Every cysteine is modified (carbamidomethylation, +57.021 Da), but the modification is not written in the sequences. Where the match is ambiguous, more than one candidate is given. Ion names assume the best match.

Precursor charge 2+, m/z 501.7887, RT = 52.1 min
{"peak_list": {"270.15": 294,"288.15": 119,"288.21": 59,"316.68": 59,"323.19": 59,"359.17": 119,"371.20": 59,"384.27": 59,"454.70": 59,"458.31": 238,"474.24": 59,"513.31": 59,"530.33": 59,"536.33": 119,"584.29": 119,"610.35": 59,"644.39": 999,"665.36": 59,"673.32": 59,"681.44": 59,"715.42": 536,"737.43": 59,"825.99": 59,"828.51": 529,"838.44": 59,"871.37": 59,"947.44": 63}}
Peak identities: 644.39 y5; 715.42 y6; 828.51 y7; 270.15 b3-H2O; 458.31 y4; 288.15 b3; 584.29 b6-H2O; 288.21 y2; 371.20 int(LAW); 384.27 y3-NH3
Best match: SSLAWGLLR, 0.99
Mods: none
Mass error: -3.0 ppm
Intensity explained: 73%
Cleavages seen: 5 of 8
Neutral mass: 1001.563 Da
Order not fixed by the main ion series: G6-L7, L8-R9

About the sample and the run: Proteolysis: trypsin.